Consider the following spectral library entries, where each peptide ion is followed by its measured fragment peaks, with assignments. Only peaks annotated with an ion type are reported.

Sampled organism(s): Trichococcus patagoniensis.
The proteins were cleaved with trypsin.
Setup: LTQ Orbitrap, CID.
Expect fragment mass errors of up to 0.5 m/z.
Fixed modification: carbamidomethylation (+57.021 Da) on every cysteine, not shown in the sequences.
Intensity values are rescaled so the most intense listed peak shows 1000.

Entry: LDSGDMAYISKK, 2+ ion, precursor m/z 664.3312
BEGIN PEAKS
	550.32   1000 (y10 2+)
	655.19   289 (p-H2O 2+)
	1099.49   210 (y10)
	607.77   202 (y11 2+)
	638.25   127 (y5)
	840.48   124 (y7)
	619.39   118 (b6)
	475.18   85 (y4)
	1012.19   83 (y9)
	709.32   79 (y6)
	362.31   65 (y3)
	488.14   50 (b5)
	601.34   46 (b6-H2O)
	955.42   44 (y8)
	966.27   43 (b9)
END PEAKS
Confidence in the match: almost certain, 99%